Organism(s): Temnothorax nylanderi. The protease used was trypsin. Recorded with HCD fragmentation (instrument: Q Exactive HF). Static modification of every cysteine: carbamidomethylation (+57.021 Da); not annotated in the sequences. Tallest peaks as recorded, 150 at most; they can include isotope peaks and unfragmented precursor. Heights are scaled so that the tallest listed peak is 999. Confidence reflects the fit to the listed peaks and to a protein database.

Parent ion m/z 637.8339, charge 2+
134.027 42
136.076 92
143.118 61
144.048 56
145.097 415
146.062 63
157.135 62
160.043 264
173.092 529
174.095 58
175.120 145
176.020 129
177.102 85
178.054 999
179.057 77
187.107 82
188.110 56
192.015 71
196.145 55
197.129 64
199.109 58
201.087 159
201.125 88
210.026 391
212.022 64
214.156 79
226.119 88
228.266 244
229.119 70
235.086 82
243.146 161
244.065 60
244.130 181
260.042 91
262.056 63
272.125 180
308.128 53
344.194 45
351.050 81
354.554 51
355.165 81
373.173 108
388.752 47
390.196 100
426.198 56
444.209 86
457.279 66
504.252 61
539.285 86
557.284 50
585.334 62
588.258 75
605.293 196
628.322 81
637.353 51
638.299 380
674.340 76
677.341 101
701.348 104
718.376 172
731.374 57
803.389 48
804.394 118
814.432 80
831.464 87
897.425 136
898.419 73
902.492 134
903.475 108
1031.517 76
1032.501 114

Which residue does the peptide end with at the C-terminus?
D, aspartate.

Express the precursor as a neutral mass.
1273.653 Da. Working: subtract the proton mass 1.00728 from the m/z, then multiply by 2.

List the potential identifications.
TAAEALLTNKQD
Assignment confidence: confident

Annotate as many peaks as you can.
390.196 y_3
605.293 y_5
718.376 y_6
831.464 y_7
902.492 y_8
1031.517 y_9
173.092 b_2
244.130 b_3
373.173 b_4
444.209 b_5
557.284 b_6
588.258 y_5-NH3
701.348 y_6-NH3
814.432 y_7-NH3
226.119 b_3-H2O
355.165 b_4-H2O
426.198 b_5-H2O
539.285 b_6-H2O
145.097 a_2
272.125 internal AAE
344.194 internal TNK
457.279 internal LTNK
174.095 b_2 isotope

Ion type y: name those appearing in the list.
y3, y5, y6, y7, y8 and y9.

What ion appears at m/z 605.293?
The signal at m/z 605.293 is annotated y_5: the last 5 residues (TNKQD), charge 1+.

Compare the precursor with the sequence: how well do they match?
Calculation gives m/z 637.8330, hence an error of +1.5 ppm.

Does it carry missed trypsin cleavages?
After K10; 1 in total.